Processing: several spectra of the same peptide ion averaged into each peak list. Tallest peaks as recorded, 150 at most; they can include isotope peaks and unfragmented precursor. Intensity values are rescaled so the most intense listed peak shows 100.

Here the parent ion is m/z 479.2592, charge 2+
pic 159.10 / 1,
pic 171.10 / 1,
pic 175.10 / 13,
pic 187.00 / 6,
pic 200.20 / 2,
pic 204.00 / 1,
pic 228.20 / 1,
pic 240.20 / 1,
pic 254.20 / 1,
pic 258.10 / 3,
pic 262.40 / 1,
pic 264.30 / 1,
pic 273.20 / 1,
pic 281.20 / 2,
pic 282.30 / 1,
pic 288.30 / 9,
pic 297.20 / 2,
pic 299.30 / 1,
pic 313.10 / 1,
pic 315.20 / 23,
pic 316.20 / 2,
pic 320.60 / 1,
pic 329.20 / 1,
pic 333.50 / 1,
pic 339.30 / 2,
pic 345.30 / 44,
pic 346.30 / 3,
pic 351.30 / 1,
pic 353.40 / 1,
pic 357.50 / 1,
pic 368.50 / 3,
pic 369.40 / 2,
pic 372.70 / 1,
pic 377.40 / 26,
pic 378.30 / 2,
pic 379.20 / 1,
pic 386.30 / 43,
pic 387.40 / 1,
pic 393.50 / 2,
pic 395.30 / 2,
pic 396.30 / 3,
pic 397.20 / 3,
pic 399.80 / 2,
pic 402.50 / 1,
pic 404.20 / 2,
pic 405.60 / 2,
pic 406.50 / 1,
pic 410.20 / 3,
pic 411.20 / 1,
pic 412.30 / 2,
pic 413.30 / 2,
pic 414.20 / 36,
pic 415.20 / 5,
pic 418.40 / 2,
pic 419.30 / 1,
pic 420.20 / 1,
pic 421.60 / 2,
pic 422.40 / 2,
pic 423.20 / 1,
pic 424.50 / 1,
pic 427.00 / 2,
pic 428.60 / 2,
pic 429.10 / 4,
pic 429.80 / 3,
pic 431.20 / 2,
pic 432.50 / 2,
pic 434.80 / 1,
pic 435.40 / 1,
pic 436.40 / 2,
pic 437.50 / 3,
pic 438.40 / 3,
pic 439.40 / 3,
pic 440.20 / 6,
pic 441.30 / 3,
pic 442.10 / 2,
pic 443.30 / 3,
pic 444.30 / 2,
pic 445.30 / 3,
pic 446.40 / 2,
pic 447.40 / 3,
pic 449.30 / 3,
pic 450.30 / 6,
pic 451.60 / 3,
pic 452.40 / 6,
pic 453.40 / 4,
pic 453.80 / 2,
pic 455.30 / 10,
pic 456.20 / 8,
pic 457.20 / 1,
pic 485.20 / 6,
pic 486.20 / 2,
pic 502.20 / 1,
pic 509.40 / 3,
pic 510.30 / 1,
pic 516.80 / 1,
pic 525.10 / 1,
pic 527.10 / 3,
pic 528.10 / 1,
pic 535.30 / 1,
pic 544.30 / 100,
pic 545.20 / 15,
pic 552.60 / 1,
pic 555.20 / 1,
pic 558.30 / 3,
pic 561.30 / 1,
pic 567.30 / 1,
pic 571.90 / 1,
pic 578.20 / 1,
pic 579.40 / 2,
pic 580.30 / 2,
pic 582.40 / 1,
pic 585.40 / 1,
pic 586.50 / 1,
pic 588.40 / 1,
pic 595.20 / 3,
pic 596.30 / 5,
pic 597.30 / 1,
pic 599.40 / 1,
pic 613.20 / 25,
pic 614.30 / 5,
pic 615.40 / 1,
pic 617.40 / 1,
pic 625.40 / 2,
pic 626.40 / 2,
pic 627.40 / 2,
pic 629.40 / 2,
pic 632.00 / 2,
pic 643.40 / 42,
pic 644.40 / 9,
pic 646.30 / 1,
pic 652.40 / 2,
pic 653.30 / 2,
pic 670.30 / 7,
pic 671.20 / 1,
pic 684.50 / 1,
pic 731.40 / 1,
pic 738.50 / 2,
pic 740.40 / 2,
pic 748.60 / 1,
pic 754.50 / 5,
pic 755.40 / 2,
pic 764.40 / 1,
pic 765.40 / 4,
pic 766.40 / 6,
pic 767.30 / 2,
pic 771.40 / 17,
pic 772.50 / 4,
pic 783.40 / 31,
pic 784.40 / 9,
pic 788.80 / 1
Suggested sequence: GEQVAQGIR, probability 0.99
Chemical formula: C39H68N14O14; Calculated mass: 956.5039 Da; Protein match: Putative transport protein YdiK (ydiK, P0AFS7); Residues: 181-189; Protein's organism: Escherichia coli; Order not shown by the fragments: G1-E2
Peak identities:
y5 544.30
y3 345.30
y7^2+ 386.30
y6 643.40
b4 414.20
b8 783.40
b6 613.20
b3 315.20
y7 771.40
y5 M+1 545.20
y1 175.10
y4-H2O 455.30
y2 288.30
b8 M+1 784.40
y6 M+1 644.40
b7 670.30
b8-NH3 766.40
b5 485.20
b2 187.00
b6 M+1 614.30
b6-NH3 596.30
b4 M+1 415.20
b8-H2O 765.40
y7 M+1 772.50
b6-H2O 595.20
b3-H2O 297.20
b5 M+1 486.20
b8-NH3 M+1 767.30
b7 M+1 671.20
b6-NH3 M+1 597.30

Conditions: The sample was prepared from Escherichia coli. The technique used to fragment the peptides was CID. Fragment masses are of low resolution, good to about 0.5 m/z.